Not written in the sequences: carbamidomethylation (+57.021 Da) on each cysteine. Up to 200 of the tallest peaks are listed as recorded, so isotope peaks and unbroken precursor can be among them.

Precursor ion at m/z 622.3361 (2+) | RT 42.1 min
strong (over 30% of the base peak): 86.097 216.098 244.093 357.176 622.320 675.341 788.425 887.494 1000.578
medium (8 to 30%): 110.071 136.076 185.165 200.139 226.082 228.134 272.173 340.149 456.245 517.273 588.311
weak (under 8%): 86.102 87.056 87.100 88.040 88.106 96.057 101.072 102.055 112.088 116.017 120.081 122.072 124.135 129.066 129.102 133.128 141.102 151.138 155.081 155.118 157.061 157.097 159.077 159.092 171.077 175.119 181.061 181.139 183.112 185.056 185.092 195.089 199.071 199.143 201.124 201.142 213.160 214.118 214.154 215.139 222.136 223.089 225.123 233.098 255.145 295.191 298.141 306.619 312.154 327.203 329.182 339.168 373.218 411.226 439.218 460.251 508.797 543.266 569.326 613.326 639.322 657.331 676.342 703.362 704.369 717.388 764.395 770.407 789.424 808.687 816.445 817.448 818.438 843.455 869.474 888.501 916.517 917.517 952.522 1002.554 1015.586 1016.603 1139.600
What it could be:
- NEIVLSAGSTPR, 99%
PTMs: none
Formula: C52H90N16O19
Calculated monoisotopic mass: 1242.6568 Da
Mass error: +0.7 ppm
Cleavages seen: 10 of 11
Protein match: Cytoplasmic dynein 1 heavy chain 1 (DYNC1H1, Q14204)
Residues: 3912-3923
Organism: Homo sapiens
Order taken from the database: N1-E2
Marked peaks: y1 175.119; y2 272.173; y3 373.218; y4 460.251; y5 517.273; y6 588.311; y7 675.341; y8 788.425; y9 887.494; y10 1000.578; b2 244.093; b3 357.176; b4 456.245; b5 569.326; y2-17 255.145; y7-18 657.331; b2-18 226.082; b3-18 339.168; b3-17 340.149; b4-17 439.218; a1 87.056; a2 216.098; a3 329.182; p-18^2 613.326; int AG-28 101.072; int AG 129.066; int SA 159.077; int LS-18 183.112; int IV-28 185.165; int LS 201.124; int IV 213.160; imm(L/I) 86.097; imm(E) 102.055; imm(R-17) 112.088; imm(L/I) isotope 87.100; y7 isotope 676.342; y8 isotope 789.424; y9 isotope 888.501

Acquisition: The sample derives from Homo sapiens. Experimental condition: strain: HCA2-hTert; material: primary fibroblasts; genotype: wild type; treatment: heavy SILAC labeling (13C6 Arg, 13C6 Lys); time: 4 days of labeling; medium: SILAC MEM with 15% dialyzed FBS; setting: confluent quiescent culture; fraction: 4. Method used for fragmentation: HCD.